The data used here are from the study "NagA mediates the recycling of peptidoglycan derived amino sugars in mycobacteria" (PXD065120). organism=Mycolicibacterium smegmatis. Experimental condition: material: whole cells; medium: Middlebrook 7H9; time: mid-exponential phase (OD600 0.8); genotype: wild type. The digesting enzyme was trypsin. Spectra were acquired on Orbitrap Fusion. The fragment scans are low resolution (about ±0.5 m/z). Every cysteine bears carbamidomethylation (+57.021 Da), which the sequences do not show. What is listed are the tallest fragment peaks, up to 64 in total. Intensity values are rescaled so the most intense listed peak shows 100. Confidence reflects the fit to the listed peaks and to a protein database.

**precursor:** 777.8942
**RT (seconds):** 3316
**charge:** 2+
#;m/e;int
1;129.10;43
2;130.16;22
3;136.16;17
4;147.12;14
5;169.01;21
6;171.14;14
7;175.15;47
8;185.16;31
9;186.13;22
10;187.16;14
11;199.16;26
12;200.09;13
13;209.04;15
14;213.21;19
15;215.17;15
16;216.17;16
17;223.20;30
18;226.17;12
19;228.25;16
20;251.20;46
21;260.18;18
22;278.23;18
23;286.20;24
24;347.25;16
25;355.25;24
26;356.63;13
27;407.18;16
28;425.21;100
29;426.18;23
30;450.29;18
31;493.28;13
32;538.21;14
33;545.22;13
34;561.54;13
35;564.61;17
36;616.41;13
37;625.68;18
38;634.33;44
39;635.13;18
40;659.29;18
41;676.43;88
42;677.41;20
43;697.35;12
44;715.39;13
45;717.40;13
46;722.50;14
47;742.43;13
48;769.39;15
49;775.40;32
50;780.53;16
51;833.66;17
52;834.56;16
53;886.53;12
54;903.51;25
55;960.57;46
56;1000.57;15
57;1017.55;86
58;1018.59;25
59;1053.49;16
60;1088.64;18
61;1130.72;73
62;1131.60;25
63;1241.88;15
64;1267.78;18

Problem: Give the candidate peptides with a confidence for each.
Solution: TWHLNQVPEFQR
Match probability: 99%

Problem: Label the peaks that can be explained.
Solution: 175.15 [y1], 260.18 [a2], 286.20 [y2-NH3], 407.18 [b3-H2O], 425.21 [b3], 426.18 [b3 iso1], 450.29 [y3], 538.21 [b4], 634.33 [b5-H2O or y10^2+], 676.43 [y5], 677.41 [y5 iso1], 775.40 [y6], 780.53 [b6], 903.51 [y7], 1017.55 [y8], 1018.59 [y8 iso1], 1088.64 [b9-NH3], 1130.72 [y9], 1131.60 [y9 iso1], 1267.78 [y10]

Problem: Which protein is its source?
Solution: Hydrolase, alpha/beta fold family protein (MSMEG_1108, A0QRG4), residues 46 to 57; number of other genes with the same peptide: 1.

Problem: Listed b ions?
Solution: b3, b4 and b6.

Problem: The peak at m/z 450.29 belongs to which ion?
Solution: That's y3 at m/z 450.29, in other words the last 3 residues (FQR), charge 1+.

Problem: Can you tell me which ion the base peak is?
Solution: The peak at m/z 425.21 is assigned to b3, which represents the first 3 residues (TWH), charge 1+.